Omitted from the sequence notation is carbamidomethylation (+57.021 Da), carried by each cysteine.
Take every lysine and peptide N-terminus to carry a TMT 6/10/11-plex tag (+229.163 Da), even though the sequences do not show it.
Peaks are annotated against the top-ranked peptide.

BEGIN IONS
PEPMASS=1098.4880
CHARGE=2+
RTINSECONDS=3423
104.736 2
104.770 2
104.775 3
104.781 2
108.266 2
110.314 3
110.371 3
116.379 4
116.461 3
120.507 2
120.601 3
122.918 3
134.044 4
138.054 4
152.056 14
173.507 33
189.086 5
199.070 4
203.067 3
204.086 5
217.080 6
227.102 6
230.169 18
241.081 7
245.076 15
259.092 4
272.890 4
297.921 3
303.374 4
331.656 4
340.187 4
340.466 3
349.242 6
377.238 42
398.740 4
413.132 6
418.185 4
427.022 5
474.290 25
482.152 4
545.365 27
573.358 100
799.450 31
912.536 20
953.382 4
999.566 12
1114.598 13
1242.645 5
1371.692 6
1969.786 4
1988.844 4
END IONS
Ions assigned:
mz,ion
134.044,y1 +D
377.238,b1 +F
474.290,b2 +P
573.358,b3 +V
799.450,b5 +PE
912.536,b6 +L
999.566,b7 +S
1114.598,b8 +D
1242.645,b9 +Q
1371.692,b10 +E
245.076,y2-H2O
349.242,a1
545.365,a3
189.086,internal-SE-CO
199.070,internal-SE-H2O
203.067,internal-SD
217.080,internal-SE
227.102,internal-PE
241.081,internal-EE-H2O
259.092,internal-EE
340.187,internal-PEL
230.169,whole tag
What it could be:
1. FPVPELSDQEGDSSSEED: 99%
PTMs: only the fixed ones; Elemental formula: C89[13C]4H139N20[15N]O40; Calculated monoisotopic mass: 2194.9593 Da; Matched intensity: 72%; Bonds covered: 10 of 17; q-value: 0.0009; Source protein: Protein pelota homolog (PELO, Q9BRX2); Protein positions: 368-385; Species: Homo sapiens

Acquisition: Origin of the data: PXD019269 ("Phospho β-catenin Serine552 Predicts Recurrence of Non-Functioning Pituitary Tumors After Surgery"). The sample derives from Homo sapiens. SDS lysis of frozen tumour tissue, pooling per subgroup, trypsin digestion, TMT 4-plex labelling, basic pH RP fractionation into 12 fractions, TiO2 phosphopeptide enrichment; nanoLC-MS/MS on Orbitrap Fusion/Velos, HCD, data-dependent. The sample: material: pituitary tumour tissue; clinical group: non-functioning pituitary tumour; extract: TiO2 phosphopeptide enrichment; tmt channels: non-invasive/non-recurrent (126), invasive (127, 129), recurrent (130); fraction: bRPLC fraction 3. For digestion, trypsin was used. Fragmented by HCD.